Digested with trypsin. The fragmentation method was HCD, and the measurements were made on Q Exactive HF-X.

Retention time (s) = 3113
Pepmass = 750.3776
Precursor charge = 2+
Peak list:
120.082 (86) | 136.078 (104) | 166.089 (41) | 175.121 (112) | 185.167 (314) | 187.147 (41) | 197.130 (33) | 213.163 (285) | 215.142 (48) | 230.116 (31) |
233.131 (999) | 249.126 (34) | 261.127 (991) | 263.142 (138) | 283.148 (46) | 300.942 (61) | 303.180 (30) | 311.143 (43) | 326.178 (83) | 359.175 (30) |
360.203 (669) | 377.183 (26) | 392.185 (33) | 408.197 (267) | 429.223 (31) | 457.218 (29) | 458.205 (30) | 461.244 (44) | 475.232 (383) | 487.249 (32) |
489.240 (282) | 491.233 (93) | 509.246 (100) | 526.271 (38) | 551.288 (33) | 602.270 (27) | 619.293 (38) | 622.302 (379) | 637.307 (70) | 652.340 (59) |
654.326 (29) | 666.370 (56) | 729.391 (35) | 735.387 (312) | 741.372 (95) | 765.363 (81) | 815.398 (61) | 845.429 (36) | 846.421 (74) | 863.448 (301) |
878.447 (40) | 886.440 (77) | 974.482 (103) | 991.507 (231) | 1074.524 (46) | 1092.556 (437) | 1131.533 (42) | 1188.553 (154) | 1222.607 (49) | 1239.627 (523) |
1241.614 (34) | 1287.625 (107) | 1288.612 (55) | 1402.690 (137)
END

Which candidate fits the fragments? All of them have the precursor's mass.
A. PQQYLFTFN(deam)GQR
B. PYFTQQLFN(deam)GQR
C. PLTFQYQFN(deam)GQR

Option: B; peptide: PYFTQQLFN(deam)GQR.

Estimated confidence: 99%
Fragment assignments: 120.082: imm(F); 136.078: imm(Y); 175.121: y1; 230.116: internal TQ; 233.131: a2; 249.126: internal FT; 261.127: b2; 283.148: internal YF-CO; 303.180: y2; 311.143: internal YF; 359.175: internal FTQ-H2O; 360.203: y3; 377.183: internal FTQ; 408.197: b3; 457.218: y4-H2O; 458.205: y4-NH3; 475.232: y4; 491.233: b4-H2O; 509.246: b4; 619.293: b5-H2O; 622.302: y5; 637.307: b5; 735.387: y6; 741.372: precursor-H2O^2; 765.363: b6; 846.421: y7-NH3; 863.448: y7; 878.447: b7; 974.482: y8-NH3; 991.507: y8; 1092.556: y9; 1222.607: y10-NH3; 1239.627: y10; 1402.690: y11